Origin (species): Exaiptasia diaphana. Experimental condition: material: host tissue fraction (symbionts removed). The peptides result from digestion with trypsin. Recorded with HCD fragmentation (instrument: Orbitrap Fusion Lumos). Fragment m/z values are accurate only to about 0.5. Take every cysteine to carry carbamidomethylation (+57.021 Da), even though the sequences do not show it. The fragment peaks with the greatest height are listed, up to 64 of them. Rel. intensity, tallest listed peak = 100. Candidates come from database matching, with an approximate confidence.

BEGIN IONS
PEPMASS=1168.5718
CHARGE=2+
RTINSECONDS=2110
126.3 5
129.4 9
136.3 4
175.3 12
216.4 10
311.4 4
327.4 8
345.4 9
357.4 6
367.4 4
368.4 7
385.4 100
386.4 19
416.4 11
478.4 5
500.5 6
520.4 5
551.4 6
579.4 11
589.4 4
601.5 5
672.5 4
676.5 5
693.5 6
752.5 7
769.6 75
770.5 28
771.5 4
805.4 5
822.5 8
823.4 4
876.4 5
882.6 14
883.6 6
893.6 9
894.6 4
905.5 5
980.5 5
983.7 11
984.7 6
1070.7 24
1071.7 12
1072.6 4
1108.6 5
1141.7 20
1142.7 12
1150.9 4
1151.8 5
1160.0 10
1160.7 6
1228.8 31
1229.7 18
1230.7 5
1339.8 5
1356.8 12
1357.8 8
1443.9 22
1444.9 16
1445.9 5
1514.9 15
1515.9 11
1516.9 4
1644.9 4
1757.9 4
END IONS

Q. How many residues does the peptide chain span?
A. Residue count: 22.

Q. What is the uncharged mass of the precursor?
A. Multiplying (m/z − 1.00728) by 2 gives a neutral mass of 2335.129 Da.

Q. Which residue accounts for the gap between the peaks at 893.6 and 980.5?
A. The observed gap, 86.9, agrees with the residue mass of serine (S), 87.0.

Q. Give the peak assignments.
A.
mz,ion
175.3,y1 +R
385.4,y3 +PI
500.5,y4 +D
601.5,y5 +T
672.5,y6 +A
769.6,y7 +P
882.6,y8 +L
983.7,y9 +T
1070.7,y10 +S
1141.7,y11 +A
1228.8,y12 +S
1356.8,y13 +Q
1443.9,y14 +S
1514.9,y15 +A
1757.9,y17 +NE
216.4,b2 +SK
345.4,b3 +E
416.4,b4 +A
579.4,b5 +Y
693.5,b6 +N
822.5,b7 +E
893.6,b8 +A
980.5,b9 +S
1108.6,b10 +Q
367.4,y3-18
368.4,y3-17
752.5,y7-17
1339.8,y13-17
327.4,b3-18
676.5,b6-17
805.4,b7-17
876.4,b8-17
551.4,a5
1160.0,parent-18(2+)
136.3,Y immonium
386.4,y3 iso1
770.5,y7 iso1
823.4,b7 iso1
883.6,y8 iso1
894.6,b8 iso1
984.7,y9 iso1
1071.7,y10 iso1
1142.7,y11 iso1
1229.7,y12 iso1
1357.8,y13 iso1
1444.9,y14 iso1
1515.9,y15 iso1

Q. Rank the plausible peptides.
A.
  SKEAYNEASQSASTLPATDPIR | 99%

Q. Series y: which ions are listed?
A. y1, y3, y4, y5, y6, y7, y8, y9, y10, y11, y12, y13, y14, y15 and y17.

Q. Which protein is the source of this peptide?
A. 14-3-3 domain-containing protein (A0A913XGI1), residues 149 to 170.

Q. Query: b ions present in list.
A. b2, b3, b4, b5, b6, b7, b8, b9 and b10.

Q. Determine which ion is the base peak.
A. m/z 385.4 corresponds to y3, i.e. the last 3 residues (PIR), charge 1+.